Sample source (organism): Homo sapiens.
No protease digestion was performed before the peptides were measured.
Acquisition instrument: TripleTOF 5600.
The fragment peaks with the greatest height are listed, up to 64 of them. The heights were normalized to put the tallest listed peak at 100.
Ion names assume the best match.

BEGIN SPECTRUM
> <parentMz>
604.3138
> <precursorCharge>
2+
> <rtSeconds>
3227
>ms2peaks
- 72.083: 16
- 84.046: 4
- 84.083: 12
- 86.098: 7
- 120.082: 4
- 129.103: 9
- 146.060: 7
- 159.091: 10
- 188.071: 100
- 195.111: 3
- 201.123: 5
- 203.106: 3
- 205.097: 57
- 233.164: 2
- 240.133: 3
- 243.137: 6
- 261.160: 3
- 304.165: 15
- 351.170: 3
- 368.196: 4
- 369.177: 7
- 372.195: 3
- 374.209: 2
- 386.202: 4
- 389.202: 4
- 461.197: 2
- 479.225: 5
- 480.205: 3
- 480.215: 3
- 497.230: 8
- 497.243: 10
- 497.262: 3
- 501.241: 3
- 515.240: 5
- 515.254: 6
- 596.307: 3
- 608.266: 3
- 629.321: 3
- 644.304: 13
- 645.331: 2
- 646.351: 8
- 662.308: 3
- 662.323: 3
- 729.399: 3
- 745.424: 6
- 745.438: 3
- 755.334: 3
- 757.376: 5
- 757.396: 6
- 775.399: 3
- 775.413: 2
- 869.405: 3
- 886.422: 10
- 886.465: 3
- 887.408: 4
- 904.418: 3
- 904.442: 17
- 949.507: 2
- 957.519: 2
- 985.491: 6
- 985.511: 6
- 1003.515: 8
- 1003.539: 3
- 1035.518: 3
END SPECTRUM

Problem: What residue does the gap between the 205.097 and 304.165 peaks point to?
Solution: With a residue mass of 99.068, valine (V) matches the gap of 99.068.

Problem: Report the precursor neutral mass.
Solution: Subtract 1.00728 from the m/z and multiply the result by 2: 1206.613 Da.

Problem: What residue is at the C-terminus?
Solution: Tryptophan (W).

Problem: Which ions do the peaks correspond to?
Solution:
  205.097 y1 +W
  304.165 y2 +V
  949.507 y7
  515.240 b4
  662.308 b5 +F
  775.399 b6 +L
  904.442 b7 +E
  1003.515 b8 +V
  369.177 b3-H2O
  497.230 b4-H2O
  644.304 b5-H2O
  757.396 b6-H2O
  886.422 b7-H2O
  887.408 b7-NH3
  985.491 b8-H2O
  233.164 internal FL-CO
  261.160 internal FL
  386.202 internal EKQ
  72.083 immonium V
  86.098 immonium L/I
  120.082 immonium F
  159.091 immonium W

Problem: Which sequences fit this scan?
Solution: EEKQFLEVW (probable, 90%)

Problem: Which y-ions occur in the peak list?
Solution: y1, y2 and y7.

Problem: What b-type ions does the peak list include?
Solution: b4, b5, b6, b7 and b8.

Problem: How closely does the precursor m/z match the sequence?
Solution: That is an error of +17.3 ppm, since the calculated m/z is 604.3033.

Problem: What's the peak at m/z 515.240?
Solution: The peak at m/z 515.240 belongs to b4, i.e. the first 4 residues (EEKQ), charge 1+.